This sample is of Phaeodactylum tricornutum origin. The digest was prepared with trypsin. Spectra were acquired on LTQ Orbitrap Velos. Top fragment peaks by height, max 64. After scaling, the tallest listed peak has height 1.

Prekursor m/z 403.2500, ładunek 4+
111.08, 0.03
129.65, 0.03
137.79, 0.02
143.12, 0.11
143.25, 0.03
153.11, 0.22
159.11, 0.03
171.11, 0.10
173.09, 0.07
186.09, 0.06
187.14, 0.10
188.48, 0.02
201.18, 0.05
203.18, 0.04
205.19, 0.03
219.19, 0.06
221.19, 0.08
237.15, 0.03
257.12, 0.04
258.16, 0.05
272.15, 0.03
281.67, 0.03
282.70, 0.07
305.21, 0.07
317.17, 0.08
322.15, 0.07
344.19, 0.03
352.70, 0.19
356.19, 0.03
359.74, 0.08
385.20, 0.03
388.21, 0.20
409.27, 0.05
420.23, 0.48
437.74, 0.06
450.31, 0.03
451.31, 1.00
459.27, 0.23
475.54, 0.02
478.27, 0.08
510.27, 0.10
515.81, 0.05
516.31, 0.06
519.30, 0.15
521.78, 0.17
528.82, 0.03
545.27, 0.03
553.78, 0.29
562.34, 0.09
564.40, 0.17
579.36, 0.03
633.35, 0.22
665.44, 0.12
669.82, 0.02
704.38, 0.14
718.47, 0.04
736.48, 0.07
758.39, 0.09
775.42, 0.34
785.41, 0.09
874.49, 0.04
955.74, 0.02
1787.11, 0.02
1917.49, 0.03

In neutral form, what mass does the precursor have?
Evaluating 4 × (m/z − 1.00728) gives 1608.971 Da.

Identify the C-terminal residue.
It is lysine (K).

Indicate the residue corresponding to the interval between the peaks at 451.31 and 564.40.
A difference of 113.09 is observed; it matches leucine or isoleucine (L/I), residue mass 113.08.

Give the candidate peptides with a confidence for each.
[iTRAQ8plex]-DVNAAVATIK[iTRAQ8plex], probability 0.99

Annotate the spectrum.
451.31 is y1, 420.23 is b1, 775.42 is b5, 633.35 is b3, 564.40 is y2, 519.30 is b2, 704.38 is b4, 665.44 is y3, 143.12 is internal AV-CO, 171.11 is internal AV, 758.39 is b5-NH3, 359.74 is y4-H2O(2+), 305.21 is whole tag, 282.70 is y2(2+), 173.09 is internal AT, 736.48 is y4, 186.09 is internal NA, 409.27 is y5-H2O(2+), 718.47 is y4-H2O, 257.12 is internal NAA, 874.49 is b6

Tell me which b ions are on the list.
b1, b2, b3, b4, b5 and b6.

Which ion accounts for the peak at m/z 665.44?
The ion observed at m/z 665.44 is y3. It represents the last 3 residues (TIK), charge 1+.